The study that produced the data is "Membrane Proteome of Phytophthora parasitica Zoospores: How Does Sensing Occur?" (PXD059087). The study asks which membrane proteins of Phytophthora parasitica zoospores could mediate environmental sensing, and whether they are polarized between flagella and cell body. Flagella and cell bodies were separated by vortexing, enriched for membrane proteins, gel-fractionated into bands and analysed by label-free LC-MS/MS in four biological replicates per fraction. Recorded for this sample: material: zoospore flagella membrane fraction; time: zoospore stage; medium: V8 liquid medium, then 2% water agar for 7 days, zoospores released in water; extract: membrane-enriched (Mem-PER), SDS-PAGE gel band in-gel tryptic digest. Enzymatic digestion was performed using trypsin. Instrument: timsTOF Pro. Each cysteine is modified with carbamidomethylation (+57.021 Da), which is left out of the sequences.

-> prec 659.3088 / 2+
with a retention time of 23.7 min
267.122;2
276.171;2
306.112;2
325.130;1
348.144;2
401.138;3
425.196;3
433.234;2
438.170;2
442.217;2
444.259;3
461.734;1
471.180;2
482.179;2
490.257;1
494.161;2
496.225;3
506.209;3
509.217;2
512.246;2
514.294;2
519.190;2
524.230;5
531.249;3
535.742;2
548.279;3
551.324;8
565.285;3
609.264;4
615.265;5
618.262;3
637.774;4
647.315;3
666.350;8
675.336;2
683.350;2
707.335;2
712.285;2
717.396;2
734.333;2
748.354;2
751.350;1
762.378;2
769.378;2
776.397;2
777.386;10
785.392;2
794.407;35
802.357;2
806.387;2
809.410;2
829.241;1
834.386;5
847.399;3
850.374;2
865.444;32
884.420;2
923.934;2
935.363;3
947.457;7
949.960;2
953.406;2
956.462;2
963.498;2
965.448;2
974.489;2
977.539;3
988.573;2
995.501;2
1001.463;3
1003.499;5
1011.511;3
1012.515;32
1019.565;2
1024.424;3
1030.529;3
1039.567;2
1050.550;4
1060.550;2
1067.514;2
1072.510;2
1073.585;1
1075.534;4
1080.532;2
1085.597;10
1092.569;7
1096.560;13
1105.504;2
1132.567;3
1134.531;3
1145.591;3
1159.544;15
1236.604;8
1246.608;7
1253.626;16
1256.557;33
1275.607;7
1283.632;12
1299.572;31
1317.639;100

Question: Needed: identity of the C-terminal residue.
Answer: Lysine, i.e. K.

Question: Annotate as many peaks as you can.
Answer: 551.324 -> y5+; 666.350 -> y6+; 794.407 -> y7+; 865.444 -> y8+; 1012.515 -> y9+; 1159.544 -> y10+; 306.112 -> b3+; 276.171 -> y2-H2O+; 776.397 -> y7-H2O+; 777.386 -> y7-NH3+; 995.501 -> y9-NH3+; 506.209 -> b5-H2O+

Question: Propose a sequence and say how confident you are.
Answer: ASM(ox)FAQDSGIFK
Certainty: 99%